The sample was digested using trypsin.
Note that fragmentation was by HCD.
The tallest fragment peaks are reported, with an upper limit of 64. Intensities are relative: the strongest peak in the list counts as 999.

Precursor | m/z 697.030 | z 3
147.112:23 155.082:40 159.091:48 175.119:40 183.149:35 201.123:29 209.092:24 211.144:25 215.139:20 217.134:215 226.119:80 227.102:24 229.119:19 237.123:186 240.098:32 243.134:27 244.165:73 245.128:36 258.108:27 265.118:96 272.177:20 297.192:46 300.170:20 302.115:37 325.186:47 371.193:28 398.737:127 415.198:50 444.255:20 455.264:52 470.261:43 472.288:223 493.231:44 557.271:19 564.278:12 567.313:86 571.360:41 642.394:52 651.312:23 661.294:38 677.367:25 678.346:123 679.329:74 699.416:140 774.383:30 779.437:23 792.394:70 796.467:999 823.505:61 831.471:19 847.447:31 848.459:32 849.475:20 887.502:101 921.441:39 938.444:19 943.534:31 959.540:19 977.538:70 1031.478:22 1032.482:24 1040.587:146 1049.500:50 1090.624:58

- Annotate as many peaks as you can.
  155.082: PG internal, 159.091: immonium W, 175.119: y1, 201.123: SL internal, 215.139: LE-CO internal, 217.134: PF-CO internal, 226.119: QP internal, 229.119: LD internal, 237.123: a2, 240.098: EQ-H2O internal, 243.134: LE internal, 245.128: PF internal, 258.108: EQ internal, 265.118: b2, 272.177: WL-CO internal, 300.170: WL internal, 302.115: DW internal, 325.186: PGAV internal, 371.193: LEQ internal, 398.737: y8^2, 415.198: LDW internal, 455.264: y4-NH3, 472.288: y4, 493.231: b4, 557.271: WLEQ internal, 571.360: y5, 642.394: y6, 661.294: b5-H2O, 699.416: y7, 774.383: b6-H2O, 779.437: y8-NH3, 792.394: b6, 796.467: y8, 847.447: y15-H2O^2, 921.441: b7, 943.534: y9, 1031.478: b8-H2O, 1032.482: b8-H2O iso1, 1040.587: y10, 1049.500: b8

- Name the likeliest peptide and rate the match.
  1. TYLDWLEQPFPGAVPSLR: 99%

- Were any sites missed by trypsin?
  There are none.

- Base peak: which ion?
  The annotation at m/z 796.467 is y8, which stands for the last 8 residues (PGAVPSLR), charge 1+.